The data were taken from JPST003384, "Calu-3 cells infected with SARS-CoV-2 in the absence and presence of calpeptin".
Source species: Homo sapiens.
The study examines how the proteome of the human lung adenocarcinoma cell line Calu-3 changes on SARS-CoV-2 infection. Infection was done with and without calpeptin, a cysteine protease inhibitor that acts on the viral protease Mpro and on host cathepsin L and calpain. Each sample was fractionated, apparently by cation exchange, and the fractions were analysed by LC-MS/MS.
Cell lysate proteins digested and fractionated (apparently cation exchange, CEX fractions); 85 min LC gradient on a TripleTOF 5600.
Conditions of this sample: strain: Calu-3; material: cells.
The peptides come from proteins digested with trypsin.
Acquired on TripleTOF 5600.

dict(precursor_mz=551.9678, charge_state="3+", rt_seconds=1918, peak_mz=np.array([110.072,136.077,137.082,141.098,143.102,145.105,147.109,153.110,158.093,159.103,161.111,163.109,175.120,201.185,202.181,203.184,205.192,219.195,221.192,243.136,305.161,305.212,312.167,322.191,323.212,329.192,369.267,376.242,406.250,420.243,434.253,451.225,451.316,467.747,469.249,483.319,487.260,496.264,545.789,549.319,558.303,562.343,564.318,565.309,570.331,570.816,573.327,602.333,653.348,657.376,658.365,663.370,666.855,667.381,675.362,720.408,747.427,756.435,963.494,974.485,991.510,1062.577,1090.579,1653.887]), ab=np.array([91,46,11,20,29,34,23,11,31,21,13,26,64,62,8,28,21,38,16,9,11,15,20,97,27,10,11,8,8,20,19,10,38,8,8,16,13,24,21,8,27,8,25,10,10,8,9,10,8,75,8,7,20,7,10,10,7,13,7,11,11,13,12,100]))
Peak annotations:
m/z 175.120: y1 +R
m/z 322.191: y2 +F
m/z 451.225: y3 +E
m/z 564.318: y4 +I
m/z 663.370: y5 +V
m/z 720.408: y6 +G
m/z 963.494: y8 +NE
m/z 434.253: b1 +(itraq8)-E
m/z 467.747: b5 2+
m/z 991.510: b6 +G
m/z 496.264: b6 2+
m/z 1090.579: b7 +V
m/z 545.789: b7 2+
m/z 602.333: b8 2+ +I
m/z 666.855: b9 2+ +E
m/z 158.093: y1-NH3
m/z 305.161: y2-NH3
m/z 573.327: b2-NH3
m/z 974.485: b6-NH3
m/z 487.260: b6-H2O 2+
m/z 1062.577: a7
m/z 1653.887: parent
m/z 305.212: cleaved tag
Best candidate: (itraq8)-ERTNEGVIEFR
How sure: 99%
Molecular formula: C64[13C]7H116N21[15N]O23
Precursor mass error: +1.6 ppm
Share of listed intensity explained: 39%
Backbone bonds with an ion: 8 of 10
From protein: Serine/arginine-rich splicing factor 6 (SRSF6, Q13247)
Location: 144-154
Order taken from the database: R2-T3, N4-E5